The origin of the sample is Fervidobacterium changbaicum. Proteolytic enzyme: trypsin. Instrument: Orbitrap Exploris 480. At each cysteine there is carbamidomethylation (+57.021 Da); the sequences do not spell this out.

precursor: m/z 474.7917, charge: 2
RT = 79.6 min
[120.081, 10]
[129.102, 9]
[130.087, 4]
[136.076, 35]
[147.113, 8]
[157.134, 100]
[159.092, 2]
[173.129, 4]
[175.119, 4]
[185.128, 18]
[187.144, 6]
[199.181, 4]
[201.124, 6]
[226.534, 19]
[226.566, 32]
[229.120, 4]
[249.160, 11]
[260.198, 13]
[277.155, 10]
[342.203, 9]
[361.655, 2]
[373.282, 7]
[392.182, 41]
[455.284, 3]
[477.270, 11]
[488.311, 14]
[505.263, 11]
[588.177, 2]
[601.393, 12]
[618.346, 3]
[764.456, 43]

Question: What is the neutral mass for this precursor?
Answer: Multiplying (m/z − 1.00728) by 2 gives a neutral mass of 947.569 Da.

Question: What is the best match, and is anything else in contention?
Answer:
  AIYLDILK (prob. 0.99)

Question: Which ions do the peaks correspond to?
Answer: a2 = 157.134; y6 = 764.456; internal YLD = 392.182; imm. Y = 136.076; b2 = 185.128; y4 = 488.311; y2 = 260.198; y5 = 601.393; internal IYLD = 505.263; internal IY-28 = 249.160; internal IY = 277.155; y1-18 = 129.102; internal LDI = 342.203; y1 = 147.113; y3 = 373.282; internal LD-28 = 201.124; internal LD = 229.120; y1-17 = 130.087; internal LDIL = 455.284

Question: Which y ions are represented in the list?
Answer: y1, y2, y3, y4, y5 and y6.

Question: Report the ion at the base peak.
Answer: The ion a2 gives the peak at m/z 157.134; it corresponds to the first 2 residues (AI), charge 1+, minus CO.

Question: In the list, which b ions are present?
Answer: b2.

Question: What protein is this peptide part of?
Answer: Isoleucine--tRNA ligase (ileS, A0ABX5QSI5), residues 712 to 719.